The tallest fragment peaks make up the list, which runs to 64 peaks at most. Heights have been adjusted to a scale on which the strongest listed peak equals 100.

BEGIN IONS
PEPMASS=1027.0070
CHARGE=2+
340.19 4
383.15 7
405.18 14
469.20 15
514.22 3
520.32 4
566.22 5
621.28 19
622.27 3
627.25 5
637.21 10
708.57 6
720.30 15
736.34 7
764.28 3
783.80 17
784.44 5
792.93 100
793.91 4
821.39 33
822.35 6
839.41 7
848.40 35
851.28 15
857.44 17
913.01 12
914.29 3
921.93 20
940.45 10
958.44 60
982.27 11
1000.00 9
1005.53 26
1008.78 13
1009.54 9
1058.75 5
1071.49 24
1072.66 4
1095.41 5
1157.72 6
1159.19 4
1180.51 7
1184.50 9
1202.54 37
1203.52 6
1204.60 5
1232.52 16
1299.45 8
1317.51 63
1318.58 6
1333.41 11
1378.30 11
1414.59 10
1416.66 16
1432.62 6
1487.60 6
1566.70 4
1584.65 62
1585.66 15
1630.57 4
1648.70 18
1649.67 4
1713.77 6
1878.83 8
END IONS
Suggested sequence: (+26)-ALEEPAVDMLHTVTDMVR
How sure: fairly high
Bonds covered: 15 of 17 | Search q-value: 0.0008 | Protein match: Interferon-induced GTP-binding protein Mx1 (MX1, P20591) | Position in protein: 464-481 | Protein's organism: Homo sapiens | Measured neutral mass: 2051.999 Da | Stretches of unproven order: A1-L2, M16-V17
Fragment matches:
405.18: y3
520.32: y4
621.28: y5
720.30: y6
821.39: y7
958.44: y8
1071.49: y9
1202.54: y10
1317.51: y11
1416.66: y12
1487.60: y13
1584.65: y14
792.93: y14^2+
1713.77: y15
857.44: y15^2+
921.93: y16^2+
340.19: b3
469.20: b4
566.22: b5
637.21: b6
736.34: b7
851.28: b8
982.27: b9
1095.41: b10
1232.52: b11
1432.62: b13
1648.70: b15
1878.83: b17
1184.50: y10-H2O
1566.70: y14-H2O
783.80: y14-H2O^2+
848.40: y15-H2O^2+
913.01: y16-H2O^2+
1414.59: b13-H2O
1630.57: b15-H2O
622.27: y5 M+1
822.35: y7 M+1
1072.66: y9 M+1
1203.52: y10 M+1
1318.58: y11 M+1
1585.66: y14 M+1
1649.67: b15 M+1

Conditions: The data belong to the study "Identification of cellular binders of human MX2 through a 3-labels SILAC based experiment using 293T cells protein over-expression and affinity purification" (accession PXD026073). The sample material stems from Homo sapiens. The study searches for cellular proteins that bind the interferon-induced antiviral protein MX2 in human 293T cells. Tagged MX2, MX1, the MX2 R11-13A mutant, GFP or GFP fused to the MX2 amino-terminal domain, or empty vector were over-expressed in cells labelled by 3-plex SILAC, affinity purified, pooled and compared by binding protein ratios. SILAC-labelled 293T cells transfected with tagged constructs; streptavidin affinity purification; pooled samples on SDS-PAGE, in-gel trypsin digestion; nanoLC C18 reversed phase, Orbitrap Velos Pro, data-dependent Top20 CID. Sample details: strain: 293T; material: cell lysate; extract: streptavidin affinity purification. Digest: trypsin. Spectrometer: LTQ Orbitrap Velos. Fragments were measured at unit resolution, so match them within 0.5 m/z.